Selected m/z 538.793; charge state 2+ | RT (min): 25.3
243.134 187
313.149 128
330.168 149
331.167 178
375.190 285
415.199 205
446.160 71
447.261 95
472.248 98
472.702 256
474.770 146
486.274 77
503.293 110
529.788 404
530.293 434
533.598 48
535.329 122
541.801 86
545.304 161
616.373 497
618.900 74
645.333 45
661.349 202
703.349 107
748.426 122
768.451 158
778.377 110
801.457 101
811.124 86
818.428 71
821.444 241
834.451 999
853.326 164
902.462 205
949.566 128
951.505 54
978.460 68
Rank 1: ELSMIKAER
Estimated confidence: 0.98
Molecular formula: C45H81N13O15S
Matched intensity: 46%
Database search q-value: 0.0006
Interpreted peaks: 243.134 -> b2; 330.168 -> b3; 486.274 -> y4-NH3; 503.293 -> y4; 529.788 -> precursor-H2O^2+; 530.293 -> precursor-H2O^2+ M+1; 616.373 -> y5; 834.451 -> y7; 902.462 -> b8

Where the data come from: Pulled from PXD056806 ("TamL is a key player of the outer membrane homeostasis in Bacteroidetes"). Sampled organism(s): Flavobacterium johnsoniae. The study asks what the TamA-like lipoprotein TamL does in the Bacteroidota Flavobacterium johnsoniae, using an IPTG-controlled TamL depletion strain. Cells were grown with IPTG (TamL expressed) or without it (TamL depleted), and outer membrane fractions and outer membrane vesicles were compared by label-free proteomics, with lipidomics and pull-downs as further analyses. Sample details: medium: CYE medium. The enzyme used for digestion was trypsin. Spectrometer: timsTOF Pro.